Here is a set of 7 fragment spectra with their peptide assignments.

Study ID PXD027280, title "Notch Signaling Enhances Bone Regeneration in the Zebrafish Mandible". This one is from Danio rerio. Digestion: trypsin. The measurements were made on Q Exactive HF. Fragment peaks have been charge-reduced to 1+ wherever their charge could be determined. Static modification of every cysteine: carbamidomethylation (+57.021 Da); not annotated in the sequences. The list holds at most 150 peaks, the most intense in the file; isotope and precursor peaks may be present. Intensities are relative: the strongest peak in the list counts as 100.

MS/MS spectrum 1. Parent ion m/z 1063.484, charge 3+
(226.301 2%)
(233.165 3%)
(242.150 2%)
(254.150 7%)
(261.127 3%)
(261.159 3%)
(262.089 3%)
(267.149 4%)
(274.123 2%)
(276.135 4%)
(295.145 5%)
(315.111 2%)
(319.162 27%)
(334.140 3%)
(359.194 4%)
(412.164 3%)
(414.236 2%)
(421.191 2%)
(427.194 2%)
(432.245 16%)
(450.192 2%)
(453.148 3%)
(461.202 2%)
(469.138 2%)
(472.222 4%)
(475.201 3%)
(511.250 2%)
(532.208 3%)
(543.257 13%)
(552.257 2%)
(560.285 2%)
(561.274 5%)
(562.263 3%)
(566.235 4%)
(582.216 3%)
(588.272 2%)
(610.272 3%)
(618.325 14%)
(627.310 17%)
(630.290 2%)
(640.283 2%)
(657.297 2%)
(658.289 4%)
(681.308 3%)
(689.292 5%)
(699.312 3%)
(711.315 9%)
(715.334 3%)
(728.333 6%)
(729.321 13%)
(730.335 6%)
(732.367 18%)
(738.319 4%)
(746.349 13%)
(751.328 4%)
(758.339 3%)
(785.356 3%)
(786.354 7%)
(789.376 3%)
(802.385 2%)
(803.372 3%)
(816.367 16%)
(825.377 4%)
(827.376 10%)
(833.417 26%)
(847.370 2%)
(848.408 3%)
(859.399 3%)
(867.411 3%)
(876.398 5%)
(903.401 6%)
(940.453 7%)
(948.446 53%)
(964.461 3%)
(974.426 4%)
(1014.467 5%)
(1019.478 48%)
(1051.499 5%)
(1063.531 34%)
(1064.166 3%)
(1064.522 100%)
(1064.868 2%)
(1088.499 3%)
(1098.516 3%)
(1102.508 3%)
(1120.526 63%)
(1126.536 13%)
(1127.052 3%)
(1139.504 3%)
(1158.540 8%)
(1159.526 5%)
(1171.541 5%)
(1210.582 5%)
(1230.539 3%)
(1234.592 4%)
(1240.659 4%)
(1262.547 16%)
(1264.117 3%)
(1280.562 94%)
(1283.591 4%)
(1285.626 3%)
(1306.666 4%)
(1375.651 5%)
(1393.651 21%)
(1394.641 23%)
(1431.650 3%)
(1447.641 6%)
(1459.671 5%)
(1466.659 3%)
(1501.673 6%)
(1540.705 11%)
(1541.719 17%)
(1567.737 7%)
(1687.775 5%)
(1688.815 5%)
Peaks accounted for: 319.162 y3, 432.245 y4, 618.325 y5, 732.367 y6, 833.417 y7, 948.446 y8, 1019.478 y9, 1120.526 y10, 1280.562 y11, 1393.651 y12, 1540.705 y13, 1687.775 y14, 359.194 b4, 561.274 b6, 746.349 b8, 803.372 b9, 1014.467 b11, 1501.673 b16, 414.236 y4-H2O, 715.334 y6-NH3, 1102.508 y10-H2O, 552.257 y10-NH3(2+), 1262.547 y11-H2O, 254.150 b3-H2O, 472.222 b5-H2O, 543.257 b6-H2O, 657.297 b7-H2O, 658.289 b7-NH3, 728.333 b8-H2O, 729.321 b8-NH3, 785.356 b9-H2O, 786.354 b9-NH3, 233.165 int FI-CO, 261.159 int FI, 267.149 int FF-CO, 274.123 int IC, 276.135 int QF, 295.145 int FF, 421.191 int FIC, 427.194 int PNTN, 1541.719 y13+i
First choice: GTLSMANAGPNTNGSQFFICTADTNWLDGK
Match probability: 99%
Other candidates: -

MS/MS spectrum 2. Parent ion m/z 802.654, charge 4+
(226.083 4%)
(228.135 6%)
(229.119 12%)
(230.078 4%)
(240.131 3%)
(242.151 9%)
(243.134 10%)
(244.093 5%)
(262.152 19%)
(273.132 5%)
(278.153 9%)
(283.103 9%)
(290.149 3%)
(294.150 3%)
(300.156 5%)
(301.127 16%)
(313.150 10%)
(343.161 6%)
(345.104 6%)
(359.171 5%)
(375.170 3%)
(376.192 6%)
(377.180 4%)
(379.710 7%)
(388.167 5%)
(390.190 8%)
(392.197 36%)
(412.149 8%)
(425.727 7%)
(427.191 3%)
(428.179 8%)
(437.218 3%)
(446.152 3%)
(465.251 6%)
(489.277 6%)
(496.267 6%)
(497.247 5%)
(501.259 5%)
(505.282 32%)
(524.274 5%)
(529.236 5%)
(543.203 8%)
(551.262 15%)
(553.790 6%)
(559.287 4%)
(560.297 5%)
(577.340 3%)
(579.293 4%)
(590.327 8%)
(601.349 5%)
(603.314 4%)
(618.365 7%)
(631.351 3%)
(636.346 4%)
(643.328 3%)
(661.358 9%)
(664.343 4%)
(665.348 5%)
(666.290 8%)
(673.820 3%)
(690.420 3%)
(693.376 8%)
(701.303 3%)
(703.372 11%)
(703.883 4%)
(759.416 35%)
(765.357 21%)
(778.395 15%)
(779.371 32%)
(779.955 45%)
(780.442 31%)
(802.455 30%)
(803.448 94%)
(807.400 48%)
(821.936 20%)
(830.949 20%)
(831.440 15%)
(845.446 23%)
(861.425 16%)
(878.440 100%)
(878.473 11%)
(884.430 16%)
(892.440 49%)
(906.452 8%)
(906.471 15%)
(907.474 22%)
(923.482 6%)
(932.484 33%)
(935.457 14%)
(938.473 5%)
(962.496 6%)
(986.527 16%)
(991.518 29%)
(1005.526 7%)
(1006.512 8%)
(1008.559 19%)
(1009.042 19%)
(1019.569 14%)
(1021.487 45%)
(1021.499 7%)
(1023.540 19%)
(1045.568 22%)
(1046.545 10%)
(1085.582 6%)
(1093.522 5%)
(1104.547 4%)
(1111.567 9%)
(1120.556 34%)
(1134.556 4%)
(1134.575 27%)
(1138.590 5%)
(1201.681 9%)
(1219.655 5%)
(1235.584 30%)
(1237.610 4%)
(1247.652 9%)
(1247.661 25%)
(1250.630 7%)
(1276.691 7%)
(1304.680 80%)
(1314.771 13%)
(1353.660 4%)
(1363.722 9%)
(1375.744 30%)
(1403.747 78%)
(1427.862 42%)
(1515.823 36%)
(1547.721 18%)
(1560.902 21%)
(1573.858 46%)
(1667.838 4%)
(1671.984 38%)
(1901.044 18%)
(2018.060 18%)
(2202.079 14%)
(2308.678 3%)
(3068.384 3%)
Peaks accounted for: 278.153 y2, 392.197 y3, 505.282 y4, 618.365 y5, 778.395 y6, 892.440 y7, 1005.526 y8, 1120.556 y9, 1235.584 y10, 1547.721 y13, 301.127 b2, 529.236 b4, 884.430 b7, 1021.487 b8, 1134.575 b9, 1247.652 b10, 1304.680 b11, 1403.747 b12, 1573.858 b14, 830.949 b15(2+), 375.170 y3-NH3, 601.349 y5-NH3, 765.357 y13-H2O(2+), 377.180 b6-NH3(2+), 693.376 b12-H2O(2+), 821.936 b15-H2O(2+), 1093.522 b20-NH3(2+), 273.132 a2, 1219.655 a10, 1276.691 a11, 1375.744 a12, 313.150 int PSQ, 343.161 int DLN, 388.167 int LNC, 428.179 int PSQD, 446.152 int SQDD, 543.203 int PSQDD
First choice: HYLDQLNHILGVLGSPSQDDLNCIINMK
Match probability: 99%
Other candidates: -

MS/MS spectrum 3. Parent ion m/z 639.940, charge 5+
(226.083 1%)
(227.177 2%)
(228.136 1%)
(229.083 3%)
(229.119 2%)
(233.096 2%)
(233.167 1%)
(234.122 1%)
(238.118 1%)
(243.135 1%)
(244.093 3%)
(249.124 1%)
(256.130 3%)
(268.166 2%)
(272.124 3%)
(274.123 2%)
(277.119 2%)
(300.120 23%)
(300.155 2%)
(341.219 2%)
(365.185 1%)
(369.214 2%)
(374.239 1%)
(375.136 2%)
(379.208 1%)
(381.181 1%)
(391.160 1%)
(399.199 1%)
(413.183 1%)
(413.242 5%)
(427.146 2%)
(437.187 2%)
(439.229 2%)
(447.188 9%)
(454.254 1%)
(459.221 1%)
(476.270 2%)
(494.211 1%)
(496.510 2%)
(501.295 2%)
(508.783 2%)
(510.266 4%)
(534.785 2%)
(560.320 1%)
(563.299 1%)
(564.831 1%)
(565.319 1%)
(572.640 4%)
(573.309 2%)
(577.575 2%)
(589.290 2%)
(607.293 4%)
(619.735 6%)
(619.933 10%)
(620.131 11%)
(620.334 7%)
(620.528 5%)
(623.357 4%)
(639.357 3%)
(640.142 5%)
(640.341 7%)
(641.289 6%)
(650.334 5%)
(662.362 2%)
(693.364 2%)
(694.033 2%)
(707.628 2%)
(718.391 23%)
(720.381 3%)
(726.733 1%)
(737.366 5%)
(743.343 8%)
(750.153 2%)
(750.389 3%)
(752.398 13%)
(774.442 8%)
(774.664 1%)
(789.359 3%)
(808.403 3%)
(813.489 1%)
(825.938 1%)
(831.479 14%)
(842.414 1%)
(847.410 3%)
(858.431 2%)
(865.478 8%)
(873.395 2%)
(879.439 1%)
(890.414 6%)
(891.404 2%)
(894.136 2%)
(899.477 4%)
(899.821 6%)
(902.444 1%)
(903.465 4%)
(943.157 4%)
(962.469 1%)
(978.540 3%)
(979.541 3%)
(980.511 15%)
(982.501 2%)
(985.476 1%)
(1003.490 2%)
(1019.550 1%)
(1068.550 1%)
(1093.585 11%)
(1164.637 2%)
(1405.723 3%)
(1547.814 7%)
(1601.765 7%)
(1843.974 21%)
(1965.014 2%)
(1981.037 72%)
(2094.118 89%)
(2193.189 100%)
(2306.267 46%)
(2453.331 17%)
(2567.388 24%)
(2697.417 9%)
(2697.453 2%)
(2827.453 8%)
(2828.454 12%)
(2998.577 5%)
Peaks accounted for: 774.442 y6, 508.783 y8(2+), 572.640 y14(3+), 1843.974 y15, 1981.037 y16, 2094.118 y17, 2193.189 y18, 2306.267 y19, 2453.331 y20, 2567.388 y21, 899.477 y22(3+), 2827.453 y23, 943.157 y23(3+), 1547.814 y26(2+), 256.130 b3, 369.214 b4, 743.343 b7, 890.414 b8, 1003.490 b9, 379.208 y6-NH3(2+), 982.501 y16-NH3(2+), 1405.723 y23-NH3(2+), 238.118 b3-H2O, 985.476 b9-H2O, 228.136 a3, 341.219 a4, 226.083 int EN-H2O, 243.135 int LE, 244.093 int EN, 268.166 int PGL, 274.123 int IC, 300.155 int LEG, 375.136 int MEN, 391.160 int ENF, 413.242 int LEGI, 2828.454 y23+i
First choice: TPGLMENFLVIHQLRCNGVLEGIRICR
Match probability: 99%
Other candidates: -

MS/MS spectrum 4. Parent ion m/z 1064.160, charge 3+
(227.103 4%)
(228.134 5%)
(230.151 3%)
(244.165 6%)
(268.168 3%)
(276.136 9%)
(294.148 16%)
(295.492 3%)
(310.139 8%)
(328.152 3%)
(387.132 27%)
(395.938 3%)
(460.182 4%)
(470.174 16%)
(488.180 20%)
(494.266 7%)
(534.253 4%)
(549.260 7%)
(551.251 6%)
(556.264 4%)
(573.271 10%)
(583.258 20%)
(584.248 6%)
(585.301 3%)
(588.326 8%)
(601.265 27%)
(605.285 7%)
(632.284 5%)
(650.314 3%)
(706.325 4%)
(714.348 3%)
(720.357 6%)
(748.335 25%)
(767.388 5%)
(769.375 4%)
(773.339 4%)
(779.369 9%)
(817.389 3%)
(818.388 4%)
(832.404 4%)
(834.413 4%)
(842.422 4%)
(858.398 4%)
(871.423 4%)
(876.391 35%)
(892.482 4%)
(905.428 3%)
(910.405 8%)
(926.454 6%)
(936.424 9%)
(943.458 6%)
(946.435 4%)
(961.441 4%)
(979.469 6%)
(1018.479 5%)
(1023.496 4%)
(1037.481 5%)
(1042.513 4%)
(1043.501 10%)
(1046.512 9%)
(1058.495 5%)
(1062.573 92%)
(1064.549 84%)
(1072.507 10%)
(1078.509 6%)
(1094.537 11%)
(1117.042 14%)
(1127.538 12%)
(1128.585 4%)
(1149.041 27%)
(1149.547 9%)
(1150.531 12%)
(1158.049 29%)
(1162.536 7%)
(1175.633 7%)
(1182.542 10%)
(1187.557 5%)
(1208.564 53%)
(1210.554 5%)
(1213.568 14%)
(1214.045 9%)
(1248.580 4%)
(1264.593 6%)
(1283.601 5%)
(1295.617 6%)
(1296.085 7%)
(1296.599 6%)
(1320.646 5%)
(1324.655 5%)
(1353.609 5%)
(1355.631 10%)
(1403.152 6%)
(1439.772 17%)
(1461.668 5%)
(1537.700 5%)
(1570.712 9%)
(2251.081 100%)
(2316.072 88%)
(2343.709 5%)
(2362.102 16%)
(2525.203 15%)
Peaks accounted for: 294.148 y2, 494.266 y4, 842.422 y7, 943.458 y8, 1072.507 y9, 605.285 y10(2+), 769.375 y14(2+), 1158.049 y21(2+), 1295.617 y23(2+), 387.132 b3, 488.180 b4, 601.265 b5, 748.335 b6, 876.391 b7, 1320.646 b11, 1210.554 b22(2+), 230.151 y2-CH4SO, 276.136 y2-H2O, 2251.081 y21-CH4SO, 1149.041 y21-H2O(2+), 1213.568 y22-NH3(2+), 470.174 b4-H2O, 583.258 b5-H2O, 858.398 b7-H2O, 573.271 a5, 1058.495 precursor-NH3(3+), 310.139 int PET-H2O, 328.152 int PET, 1149.547 y21-H2O(2+)+i
First choice: CPETLFQPSFIGM[+15.9949]ESAGIHETAYNSIM[+15.9949]K
Match probability: 99%
Other candidates: -

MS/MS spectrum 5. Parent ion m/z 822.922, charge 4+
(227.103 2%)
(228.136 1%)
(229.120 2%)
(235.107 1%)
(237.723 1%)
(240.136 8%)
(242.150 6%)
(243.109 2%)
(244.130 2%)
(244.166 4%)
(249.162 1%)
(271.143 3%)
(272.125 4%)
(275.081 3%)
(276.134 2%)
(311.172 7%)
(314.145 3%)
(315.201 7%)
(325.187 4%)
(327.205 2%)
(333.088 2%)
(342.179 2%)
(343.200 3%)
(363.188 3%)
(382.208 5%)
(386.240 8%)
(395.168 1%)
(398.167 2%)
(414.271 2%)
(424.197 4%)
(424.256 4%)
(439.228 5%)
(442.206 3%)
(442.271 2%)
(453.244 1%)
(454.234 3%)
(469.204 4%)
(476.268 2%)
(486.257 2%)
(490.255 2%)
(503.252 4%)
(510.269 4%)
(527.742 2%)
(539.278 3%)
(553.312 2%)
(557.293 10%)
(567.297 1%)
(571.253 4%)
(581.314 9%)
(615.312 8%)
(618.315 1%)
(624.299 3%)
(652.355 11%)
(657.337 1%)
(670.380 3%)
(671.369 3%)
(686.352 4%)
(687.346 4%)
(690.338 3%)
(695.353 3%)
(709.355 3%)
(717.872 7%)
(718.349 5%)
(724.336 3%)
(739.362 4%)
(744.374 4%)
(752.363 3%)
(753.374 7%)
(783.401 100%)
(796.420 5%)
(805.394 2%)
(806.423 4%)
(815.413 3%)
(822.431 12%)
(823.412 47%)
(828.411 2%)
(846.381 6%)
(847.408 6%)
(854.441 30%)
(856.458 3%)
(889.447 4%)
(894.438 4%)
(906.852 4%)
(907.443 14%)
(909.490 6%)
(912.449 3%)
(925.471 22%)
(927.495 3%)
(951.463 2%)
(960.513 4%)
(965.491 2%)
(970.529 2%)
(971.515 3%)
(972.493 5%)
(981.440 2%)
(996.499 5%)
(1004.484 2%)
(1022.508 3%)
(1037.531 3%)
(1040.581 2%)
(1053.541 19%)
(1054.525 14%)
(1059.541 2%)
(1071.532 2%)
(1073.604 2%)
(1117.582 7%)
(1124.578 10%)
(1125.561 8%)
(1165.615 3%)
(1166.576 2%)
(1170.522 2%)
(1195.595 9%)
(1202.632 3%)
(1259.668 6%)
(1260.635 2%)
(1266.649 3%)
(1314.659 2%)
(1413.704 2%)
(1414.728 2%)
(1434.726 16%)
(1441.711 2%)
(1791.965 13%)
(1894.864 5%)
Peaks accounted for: 315.201 y3, 386.240 y4, 615.312 y7, 686.352 y8, 783.401 y9, 854.441 y10, 925.471 y11, 996.499 y12, 1053.541 y13, 1124.578 y14, 1195.595 y15, 1266.649 y16, 1434.726 y18, 717.872 y18(2+), 753.374 y19(2+), 343.200 b4, 442.271 b5, 557.293 b6, 670.380 b7, 1040.581 b11, 1314.659 b13, 454.234 y11-H2O(2+), 490.255 y12-NH3(2+), 709.355 y18-NH3(2+), 744.374 y19-H2O(2+), 325.187 b4-H2O, 424.256 b5-H2O, 539.278 b6-H2O, 652.355 b7-H2O, 796.420 b9-H2O, 909.490 b10-H2O, 414.271 a5, 228.136 int VGA, 229.120 int DI, 240.136 int AAP, 243.109 int GAGG, 271.143 int NVG, 275.081 int CN, 311.172 int AAPA, 342.179 int NVGA, 382.208 int PAAAA, 398.167 int PAGGD, 439.228 int PAAAAG, 469.204 int PAGGDA
First choice: ALASVDIGSLICNVGAGGGAAPAAAAGAAAPAGGDAPAK
Match probability: 99%
Other candidates: -

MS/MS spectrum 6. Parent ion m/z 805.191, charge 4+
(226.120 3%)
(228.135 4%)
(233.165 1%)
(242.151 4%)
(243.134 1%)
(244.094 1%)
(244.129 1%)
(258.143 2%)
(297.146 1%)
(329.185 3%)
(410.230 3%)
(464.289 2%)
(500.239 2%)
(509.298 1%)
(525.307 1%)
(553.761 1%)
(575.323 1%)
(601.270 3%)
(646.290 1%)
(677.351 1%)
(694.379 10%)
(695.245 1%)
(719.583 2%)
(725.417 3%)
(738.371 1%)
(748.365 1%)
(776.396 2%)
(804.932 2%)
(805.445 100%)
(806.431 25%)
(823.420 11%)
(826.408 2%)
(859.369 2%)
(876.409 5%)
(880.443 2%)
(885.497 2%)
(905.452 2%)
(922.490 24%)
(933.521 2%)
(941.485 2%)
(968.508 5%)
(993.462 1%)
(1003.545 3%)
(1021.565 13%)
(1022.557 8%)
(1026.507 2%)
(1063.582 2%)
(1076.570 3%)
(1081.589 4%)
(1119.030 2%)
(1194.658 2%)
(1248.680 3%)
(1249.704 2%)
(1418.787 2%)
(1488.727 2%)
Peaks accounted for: 464.289 y4, 694.379 y6, 823.420 y7, 922.490 y8, 1021.565 y9, 1248.680 y11, 1418.787 y13, 329.185 b3, 525.307 b5, 725.417 b7, 968.508 b10, 1081.589 b11, 1194.658 b12, 575.323 y5-H2O, 677.351 y6-NH3, 905.452 y8-NH3, 1003.545 y9-H2O, 1063.582 b11-H2O, 228.135 int NL, 242.151 int IQ, 244.094 int GEG
First choice: TNLPVTVGEGLIQVYQSGINIVVETEFGLK
Match probability: 90%
Other candidates: -

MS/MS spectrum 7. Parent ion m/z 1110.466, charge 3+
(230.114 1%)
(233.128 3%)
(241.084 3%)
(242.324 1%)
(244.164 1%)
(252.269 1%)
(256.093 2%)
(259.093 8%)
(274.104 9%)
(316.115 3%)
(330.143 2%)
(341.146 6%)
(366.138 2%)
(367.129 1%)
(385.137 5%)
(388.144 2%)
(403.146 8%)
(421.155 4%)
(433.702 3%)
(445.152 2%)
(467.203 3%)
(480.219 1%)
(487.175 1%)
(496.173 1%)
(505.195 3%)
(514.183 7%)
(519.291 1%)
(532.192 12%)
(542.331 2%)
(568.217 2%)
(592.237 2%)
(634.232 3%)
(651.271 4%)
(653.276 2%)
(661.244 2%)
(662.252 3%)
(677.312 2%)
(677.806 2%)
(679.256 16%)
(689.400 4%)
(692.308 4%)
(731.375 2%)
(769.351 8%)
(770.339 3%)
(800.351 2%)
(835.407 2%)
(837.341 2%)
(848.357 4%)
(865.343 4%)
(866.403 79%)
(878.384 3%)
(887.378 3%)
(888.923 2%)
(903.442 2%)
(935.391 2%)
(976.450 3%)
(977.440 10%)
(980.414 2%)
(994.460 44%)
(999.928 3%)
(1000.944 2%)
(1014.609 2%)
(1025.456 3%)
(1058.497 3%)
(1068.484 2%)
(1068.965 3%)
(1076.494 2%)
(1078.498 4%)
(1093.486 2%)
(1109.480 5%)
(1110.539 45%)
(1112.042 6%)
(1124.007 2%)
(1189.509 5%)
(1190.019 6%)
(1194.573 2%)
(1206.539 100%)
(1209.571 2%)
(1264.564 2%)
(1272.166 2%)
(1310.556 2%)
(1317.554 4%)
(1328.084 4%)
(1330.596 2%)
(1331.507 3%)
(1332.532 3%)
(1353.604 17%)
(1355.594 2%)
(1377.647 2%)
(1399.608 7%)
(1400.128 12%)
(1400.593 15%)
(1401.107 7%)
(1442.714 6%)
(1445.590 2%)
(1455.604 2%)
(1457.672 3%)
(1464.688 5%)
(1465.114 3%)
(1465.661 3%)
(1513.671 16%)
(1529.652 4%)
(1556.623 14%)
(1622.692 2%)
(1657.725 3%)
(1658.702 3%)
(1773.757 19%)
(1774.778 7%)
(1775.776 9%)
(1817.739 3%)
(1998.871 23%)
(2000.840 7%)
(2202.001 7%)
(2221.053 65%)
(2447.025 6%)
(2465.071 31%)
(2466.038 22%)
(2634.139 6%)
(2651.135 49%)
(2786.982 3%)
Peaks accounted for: 769.351 y7, 866.403 y8, 433.702 y8(2+), 994.460 y9, 1206.539 y11, 1353.604 y12, 677.312 y12(2+), 1773.757 y15, 887.378 y15(2+), 1998.871 y17, 999.928 y17(2+), 1068.484 y18(2+), 1189.509 y20(2+), 2465.071 y21, 2651.135 y22, 1399.608 y23(2+), 274.104 b3, 403.146 b4, 532.192 b5, 679.256 b6, 865.343 b7, 1331.507 b11, 1556.623 b13, 976.450 y9-H2O, 977.440 y9-NH3, 1658.702 y14-H2O, 878.384 y15-H2O(2+), 2447.025 y21-H2O, 2634.139 y22-NH3, 1317.554 y22-NH3(2+), 1455.604 y24-NH3(2+), 256.093 b3-H2O, 385.137 b4-H2O, 514.183 b5-H2O, 661.244 b6-H2O, 837.341 a7, 241.084 int EE-H2O, 259.093 int EE, 316.115 int GEE, 330.143 int SNQ, 341.146 int PDQ, 421.155 int PYC, 467.203 int SNQH, 592.237 int EEFW, 1190.019 y20(2+)+i
First choice: SGEEEFWSNQHPQPYCFPDQPGGTSYER
Match probability: 99%
Other candidates: -